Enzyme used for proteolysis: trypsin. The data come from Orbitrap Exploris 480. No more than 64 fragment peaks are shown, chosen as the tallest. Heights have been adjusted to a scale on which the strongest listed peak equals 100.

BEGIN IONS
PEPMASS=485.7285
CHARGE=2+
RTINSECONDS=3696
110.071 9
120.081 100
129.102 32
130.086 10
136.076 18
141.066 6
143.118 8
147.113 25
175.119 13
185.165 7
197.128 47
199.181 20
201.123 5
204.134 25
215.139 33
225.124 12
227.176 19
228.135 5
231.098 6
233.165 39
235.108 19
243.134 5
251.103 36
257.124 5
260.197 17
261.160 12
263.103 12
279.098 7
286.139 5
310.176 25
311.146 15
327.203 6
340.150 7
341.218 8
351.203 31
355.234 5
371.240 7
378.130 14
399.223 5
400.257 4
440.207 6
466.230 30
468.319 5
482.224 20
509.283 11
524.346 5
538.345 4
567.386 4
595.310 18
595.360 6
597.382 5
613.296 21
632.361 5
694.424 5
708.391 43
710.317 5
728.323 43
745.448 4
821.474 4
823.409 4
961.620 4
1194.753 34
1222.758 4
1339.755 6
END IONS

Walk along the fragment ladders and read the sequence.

In neutral form, the 2+ precursor at m/z 485.7285 has a mass of 969.442 Da.

y series (read from the C-terminus; start 19.018, water plus a proton):
y1 147.113: +128.095 = K
y2 204.134: +57.021 = G
y3 351.203: +147.069 = F
y4 466.230: +115.027 = D
y5 613.296: +147.066 = F
y6 728.323: +115.027 = D
Delta (MH+ - last y): 242.13 = possibly E + L/I, or K + N

What the steps support is <242.13>DFDFGK; they leave the rest open.

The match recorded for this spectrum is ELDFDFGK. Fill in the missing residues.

Gap 242.13 -> EL (242.127)
The whole peptide comes to 969.444 Da, against 969.442 measured.

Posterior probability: 0.99
Identified fragments: y1 = 147.113; y2 = 204.134; y3 = 351.203; y4 = 466.230; y5 = 613.296; y6 = 728.323; b2 = 243.134; y1-H2O = 129.102; y1-NH3 = 130.086; y6-H2O = 710.317; b2-H2O = 225.124; b3-H2O = 340.150; a2 = 215.139; DFD internal = 378.130; imm(F) = 120.081